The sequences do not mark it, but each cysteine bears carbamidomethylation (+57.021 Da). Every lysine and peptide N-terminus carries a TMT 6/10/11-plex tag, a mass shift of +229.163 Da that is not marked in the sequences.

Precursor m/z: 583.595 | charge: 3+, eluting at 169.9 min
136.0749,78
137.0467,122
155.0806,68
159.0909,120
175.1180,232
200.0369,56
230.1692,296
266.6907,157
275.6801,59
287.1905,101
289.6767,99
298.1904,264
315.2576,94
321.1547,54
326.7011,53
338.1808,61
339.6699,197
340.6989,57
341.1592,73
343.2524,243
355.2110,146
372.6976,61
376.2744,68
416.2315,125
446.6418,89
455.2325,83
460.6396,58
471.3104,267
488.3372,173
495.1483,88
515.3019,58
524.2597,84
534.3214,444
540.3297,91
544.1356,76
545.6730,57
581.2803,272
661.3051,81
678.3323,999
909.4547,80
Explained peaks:
m/z 175.1180: y1
m/z 338.1808: y2
m/z 524.2597: y3
m/z 581.2803: y4
m/z 678.3323: y5
m/z 339.6699: y5²⁺
m/z 343.2524: b1
m/z 471.3104: b2
m/z 321.1547: y2-NH3
m/z 661.3051: y5-NH3
m/z 540.3297: b3-H3PO4
m/z 315.2576: a1
m/z 155.0806: int PG
m/z 341.1592: int PGW
m/z 136.0749: immonium Y
m/z 159.0909: immonium W
m/z 230.1692: tag ion
What it could be:
* IQS[Phospho]M[Oxidation]GGGDPGWYR | 99%
Mods: phosphorylation on S3 and oxidation on M4
Chemical formula: C70[13C]4H111N19[15N]O25PS
Matched intensity: 56%
Cleavages seen: 7 of 12
Protein match: Cilia- and flagella-associated protein 74 (CFAP74, D4P3R7)
Measured neutral mass: 1747.763 Da
Residues the ladder does not order: S3-D8

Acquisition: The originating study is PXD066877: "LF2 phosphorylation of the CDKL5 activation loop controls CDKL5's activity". Taxon: Chlamydomonas reinhardtii. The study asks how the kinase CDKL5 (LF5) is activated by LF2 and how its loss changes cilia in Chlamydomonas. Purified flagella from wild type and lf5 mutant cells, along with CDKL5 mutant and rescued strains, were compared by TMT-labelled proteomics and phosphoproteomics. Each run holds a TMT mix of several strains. Recorded for this sample: method: TMT 6-plex, Q Exactive Plus. The proteins were cleaved with trypsin. The method of fragmentation was HCD.